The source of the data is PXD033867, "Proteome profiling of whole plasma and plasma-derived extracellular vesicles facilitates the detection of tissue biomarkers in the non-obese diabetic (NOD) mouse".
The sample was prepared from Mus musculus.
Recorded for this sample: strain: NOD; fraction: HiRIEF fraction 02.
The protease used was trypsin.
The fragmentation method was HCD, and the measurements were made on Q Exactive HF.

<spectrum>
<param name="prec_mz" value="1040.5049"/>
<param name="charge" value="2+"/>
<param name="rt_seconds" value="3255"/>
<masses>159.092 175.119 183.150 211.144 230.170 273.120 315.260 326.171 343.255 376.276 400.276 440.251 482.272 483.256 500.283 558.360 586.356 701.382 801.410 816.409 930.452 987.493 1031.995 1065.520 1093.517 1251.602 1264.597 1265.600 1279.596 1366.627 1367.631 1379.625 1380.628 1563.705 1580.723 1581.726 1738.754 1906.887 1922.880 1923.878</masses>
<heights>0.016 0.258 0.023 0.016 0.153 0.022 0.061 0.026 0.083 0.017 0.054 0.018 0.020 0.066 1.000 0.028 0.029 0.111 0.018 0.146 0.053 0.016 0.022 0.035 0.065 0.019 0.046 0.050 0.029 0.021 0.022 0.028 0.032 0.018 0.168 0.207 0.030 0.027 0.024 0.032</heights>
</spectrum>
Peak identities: y1 +R at 175.119, y4 +PLD at 500.283, y7 +SVD at 801.410, y8 +W at 987.493, y10 +NY at 1264.597, y11 +D at 1379.625, b1 +[+229.1629]-L at 343.255, b2 +G at 400.276, b3 +W at 586.356, b4 +D at 701.382, b5 +D at 816.409, b6 +N at 930.452, b7 +Y at 1093.517, b8 +W at 1279.596, b9 +S at 1366.627, b11 +VD at 1580.723, y2-NH3 at 273.120, y4-H2O at 482.272, y4-NH3 at 483.256, b11-NH3 at 1563.705, a1 at 315.260, a3 at 558.360, a7 at 1065.520, a8 at 1251.602, precursor-NH3²⁺ at 1031.995, internal PL-CO at 183.150, internal PL at 211.144, internal DPL at 326.171, W immonium at 159.092, cleaved tag at 230.170, y10 iso1 at 1265.600, b9 iso1 at 1367.631, y11 iso1 at 1380.628, b11 iso1 at 1581.726
Putative peptide: [+229.1629]-LGWDDNYWSVDPLDR
Match confidence: almost certain
Other contenders: nothing close
Intensity explained: 95% | Precursor neutral mass: 2078.995 Da